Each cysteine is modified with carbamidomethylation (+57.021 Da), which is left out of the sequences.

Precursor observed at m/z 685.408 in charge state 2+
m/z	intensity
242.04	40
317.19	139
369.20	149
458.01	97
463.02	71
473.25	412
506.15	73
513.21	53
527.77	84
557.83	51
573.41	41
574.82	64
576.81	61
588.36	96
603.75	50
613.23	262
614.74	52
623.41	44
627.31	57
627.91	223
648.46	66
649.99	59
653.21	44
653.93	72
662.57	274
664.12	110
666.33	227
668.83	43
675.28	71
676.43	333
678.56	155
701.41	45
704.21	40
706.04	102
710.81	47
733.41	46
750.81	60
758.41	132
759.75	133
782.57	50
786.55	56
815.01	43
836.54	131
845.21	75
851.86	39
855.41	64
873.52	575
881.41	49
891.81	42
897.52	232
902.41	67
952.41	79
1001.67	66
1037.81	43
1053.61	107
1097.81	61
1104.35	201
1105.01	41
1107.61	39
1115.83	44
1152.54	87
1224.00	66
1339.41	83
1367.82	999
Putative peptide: AAILKDGLDGVVAK
Conf.: very high
Chemical formula: C61H108N16O19
Theoretical neutral mass: 1368.7977 Da
Intensity explained: 36%
Backbone bonds with an ion: 10 of 13
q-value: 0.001
Precursor neutral mass: 1368.801 Da
Stretches of unproven order: A2-I3, G10-V11, A13-K14
Matched peaks: 317.19 is y3, 369.20 is b4, 473.25 is y5, 527.77 is b11++, 557.83 is y11++, 588.36 is y6, 649.99 is y13++, 676.43 is p-H2O++, 701.41 is y7, 758.41 is y8, 782.57 is b8, 855.41 is y9-H2O, 873.52 is y9, 897.52 is b9, 1001.67 is y10, 1053.61 is b11, 1152.54 is b12

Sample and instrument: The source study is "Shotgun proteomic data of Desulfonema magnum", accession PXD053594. Organism: Desulfonema magnum str. Montpellier. The study asks how the sulfate-reducing Desulfobacteraceae family achieves its broad substrate range, using proteogenomics of six representative species grown on many substrates. This dataset holds shotgun proteomes of Desulfonema magnum cells grown with different single organic substrates (aliphatic acids and aromatic compounds), one run per substrate here. Recorded for this sample: material: cells; medium: propionate; extract: whole-cell lysate, in-solution tryptic digest (shotgun). Peptides were generated by digestion with trypsin. Instrument = Bruker Daltonics amaZon series. Low-resolution MS/MS; allow 0.5 m/z on fragment masses.